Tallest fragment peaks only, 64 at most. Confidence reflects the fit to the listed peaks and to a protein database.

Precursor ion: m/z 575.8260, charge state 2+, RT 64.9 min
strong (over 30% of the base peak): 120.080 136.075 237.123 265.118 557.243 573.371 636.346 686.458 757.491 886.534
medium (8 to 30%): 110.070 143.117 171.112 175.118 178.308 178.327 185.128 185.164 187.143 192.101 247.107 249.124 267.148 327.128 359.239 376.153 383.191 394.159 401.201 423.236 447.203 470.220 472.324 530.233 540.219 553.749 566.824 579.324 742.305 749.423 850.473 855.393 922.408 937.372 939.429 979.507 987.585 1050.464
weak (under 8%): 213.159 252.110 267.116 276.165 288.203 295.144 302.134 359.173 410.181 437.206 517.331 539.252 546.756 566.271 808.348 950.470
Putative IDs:
  YTEALTLALR, probability 0.99
Modifications: none
Elemental formula: C52H87N13O16
Calculated mass: 1149.6394 Da
Explained intensity: 47%
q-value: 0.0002
Neutral mass: 1149.637 Da
Explained peaks: 886.534 [y8], 136.075 [Y immonium], 573.371 [y5], 757.491 [y7], 237.123 [a2], 686.458 [y6], 265.118 [b2], 247.107 [b2-H2O], 359.239 [y3], 987.585 [y9], 376.153 [b3-H2O], 472.324 [y4], 566.824 [precursor-H2O++], 175.118 [y1], 185.128 [int AL], 394.159 [b3], 302.134 [int TEA], 288.203 [y2]

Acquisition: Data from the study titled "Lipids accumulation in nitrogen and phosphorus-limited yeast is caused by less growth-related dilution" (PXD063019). Organisms in this study: Yarrowia lipolytica and Rhodotorula toruloides. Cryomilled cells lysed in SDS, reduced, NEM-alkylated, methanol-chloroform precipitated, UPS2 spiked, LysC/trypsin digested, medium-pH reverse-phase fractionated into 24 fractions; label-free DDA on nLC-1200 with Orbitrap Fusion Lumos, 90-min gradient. The sample: strain: IFO0880; material: cells; method: label-free data-dependent acquisition, Orbitrap Fusion Lumos. Enzyme used for proteolysis: trypsin. The data were collected using HCD fragmentation.